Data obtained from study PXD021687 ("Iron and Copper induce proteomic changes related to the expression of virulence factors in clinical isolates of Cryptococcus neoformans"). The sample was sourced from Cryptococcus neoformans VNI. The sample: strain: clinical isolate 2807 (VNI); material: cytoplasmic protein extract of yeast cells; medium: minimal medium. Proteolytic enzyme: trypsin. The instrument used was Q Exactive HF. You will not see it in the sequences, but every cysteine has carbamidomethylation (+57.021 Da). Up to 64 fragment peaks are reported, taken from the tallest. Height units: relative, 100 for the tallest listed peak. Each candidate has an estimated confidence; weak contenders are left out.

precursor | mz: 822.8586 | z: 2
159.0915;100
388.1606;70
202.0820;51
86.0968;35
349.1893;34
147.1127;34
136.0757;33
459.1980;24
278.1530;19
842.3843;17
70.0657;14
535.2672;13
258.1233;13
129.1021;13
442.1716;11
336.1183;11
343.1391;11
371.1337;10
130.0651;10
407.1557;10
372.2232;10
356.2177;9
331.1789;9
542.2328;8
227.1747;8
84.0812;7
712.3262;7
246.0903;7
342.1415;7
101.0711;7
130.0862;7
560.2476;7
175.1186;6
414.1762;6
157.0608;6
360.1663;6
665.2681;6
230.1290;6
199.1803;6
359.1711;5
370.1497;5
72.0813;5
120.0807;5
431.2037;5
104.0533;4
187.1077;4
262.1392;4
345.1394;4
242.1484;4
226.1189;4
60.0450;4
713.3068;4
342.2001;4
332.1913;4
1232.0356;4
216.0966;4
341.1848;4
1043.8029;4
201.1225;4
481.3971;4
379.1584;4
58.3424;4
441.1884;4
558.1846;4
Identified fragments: 60.05 a1, 84.08 immonium K-NH3, 104.05 immonium M, 129.10 y1-H2O, 130.09 y1-NH3, 136.08 immonium Y, 147.11 y1, 159.09 immonium W, 202.08 b2, 216.10 internal TN, 230.13 internal WA-CO, 258.12 internal WA, 278.15 y2, 331.18 y3-H2O, 345.14 internal TNE, 349.19 y3, 359.17 internal WAT, 360.17 a3, 370.15 b3-H2O, 371.13 b3-NH3, 388.16 b3, 431.20 a4, 441.19 b4-H2O, 442.17 b4-NH3, 459.20 b4, 535.27 y4, 542.23 b5-H2O, 560.25 b5, 842.38 y7
Sequences that fit: {"SNWATNEGSYWAMK": "99%"}
Chemical formula: C73H101N19O23S | Calculated mass: 1643.7038 Da | Protein match: Heparinase II/III family protein (CNAG_01854, J9VZG6) | Species: Cryptococcus neoformans | Measured neutral mass: 1643.703 Da